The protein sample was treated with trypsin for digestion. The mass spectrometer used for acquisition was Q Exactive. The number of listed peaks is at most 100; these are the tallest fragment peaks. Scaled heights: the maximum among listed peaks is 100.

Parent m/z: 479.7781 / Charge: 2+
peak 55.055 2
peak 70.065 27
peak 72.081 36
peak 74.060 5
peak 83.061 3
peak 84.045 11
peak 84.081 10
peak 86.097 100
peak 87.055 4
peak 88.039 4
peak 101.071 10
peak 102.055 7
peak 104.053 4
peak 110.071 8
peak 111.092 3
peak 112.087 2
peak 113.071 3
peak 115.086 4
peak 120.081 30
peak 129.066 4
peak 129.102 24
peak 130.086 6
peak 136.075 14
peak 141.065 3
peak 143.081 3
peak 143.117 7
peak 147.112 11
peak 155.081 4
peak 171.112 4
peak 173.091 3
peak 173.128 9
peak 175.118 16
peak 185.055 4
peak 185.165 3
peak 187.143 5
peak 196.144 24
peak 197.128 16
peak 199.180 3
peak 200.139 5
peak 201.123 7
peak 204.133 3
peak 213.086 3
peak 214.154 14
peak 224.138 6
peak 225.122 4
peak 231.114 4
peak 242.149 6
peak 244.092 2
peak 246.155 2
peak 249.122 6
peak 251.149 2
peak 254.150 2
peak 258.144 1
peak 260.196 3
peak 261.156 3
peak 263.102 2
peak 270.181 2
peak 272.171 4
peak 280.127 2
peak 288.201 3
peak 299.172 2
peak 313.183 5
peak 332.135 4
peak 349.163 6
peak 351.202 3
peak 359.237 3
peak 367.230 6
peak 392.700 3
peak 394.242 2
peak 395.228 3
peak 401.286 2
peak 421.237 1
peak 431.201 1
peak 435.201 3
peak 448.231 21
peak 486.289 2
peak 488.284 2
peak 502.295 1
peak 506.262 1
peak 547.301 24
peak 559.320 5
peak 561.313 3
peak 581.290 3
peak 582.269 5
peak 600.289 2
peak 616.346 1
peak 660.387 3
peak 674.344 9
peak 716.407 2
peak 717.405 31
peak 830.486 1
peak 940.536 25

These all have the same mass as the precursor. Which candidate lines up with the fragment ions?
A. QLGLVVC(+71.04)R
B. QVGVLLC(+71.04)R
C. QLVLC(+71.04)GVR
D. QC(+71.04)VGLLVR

Selected: A, QLGLVVC(+71.04)R.

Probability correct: 99%
Interpreted peaks: 72.081 immonium V; 84.045 immonium Q-NH3; 86.097 immonium L/I; 101.071 a1; 112.087 immonium R-NH3; 143.117 int LG-CO; 171.112 int LG; 175.118 y1; 214.154 a2; 224.138 b2-H2O; 225.122 b2-NH3; 242.149 b2; 270.181 int GLV; 299.172 b3; 332.135 y2-NH3; 349.163 y2; 394.242 b4-H2O; 395.228 b4-NH3; 431.201 y3-NH3; 448.231 y3; 547.301 y4; 660.387 y5; 717.405 y6; 830.486 y7